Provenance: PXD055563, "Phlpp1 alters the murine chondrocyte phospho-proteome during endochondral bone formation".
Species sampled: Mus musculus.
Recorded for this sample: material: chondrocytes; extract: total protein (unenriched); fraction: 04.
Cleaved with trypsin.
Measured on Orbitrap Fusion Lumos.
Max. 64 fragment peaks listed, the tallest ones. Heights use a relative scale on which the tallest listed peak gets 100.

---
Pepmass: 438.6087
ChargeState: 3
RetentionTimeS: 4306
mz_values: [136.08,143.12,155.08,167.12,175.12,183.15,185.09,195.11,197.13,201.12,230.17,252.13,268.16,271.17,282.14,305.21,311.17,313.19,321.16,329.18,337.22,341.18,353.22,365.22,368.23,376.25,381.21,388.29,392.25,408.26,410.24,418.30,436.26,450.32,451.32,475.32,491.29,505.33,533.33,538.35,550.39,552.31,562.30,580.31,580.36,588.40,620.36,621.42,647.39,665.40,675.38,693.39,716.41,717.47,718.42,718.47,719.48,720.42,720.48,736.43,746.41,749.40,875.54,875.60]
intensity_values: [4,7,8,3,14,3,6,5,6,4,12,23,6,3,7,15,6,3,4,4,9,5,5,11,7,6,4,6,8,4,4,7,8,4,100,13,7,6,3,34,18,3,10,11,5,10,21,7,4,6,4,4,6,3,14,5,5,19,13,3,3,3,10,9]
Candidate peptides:
1. QSLPPGLAVK(tmtpro): 99%
Formula: C54[13C]7H105N13[15N]2O16
Monoisotopic mass: 1312.8039 Da
Backbone bonds with an ion: 5 of 9
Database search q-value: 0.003
From protein: Large ribosomal subunit protein eL38 (Rpl38, Q9JJI8)
Protein's organism: Mus musculus
Neutral mass: 1312.804 Da
Order not shown by the fragments: Q1-L3, P4-G6
Interpreted peaks: 451.32 -> y1 | 550.39 -> y2 | 621.42 -> y3 | 329.18 -> b3 | 580.31 -> b6 | 693.39 -> b7 | 311.17 -> b3-H2O | 562.30 -> b6-H2O | 675.38 -> b7-H2O | 746.41 -> b8-H2O | 552.31 -> a6 | 665.40 -> a7 | 252.13 -> int PPG | 365.22 -> int LPPG | 436.26 -> int PPGLA | 305.21 -> tag ion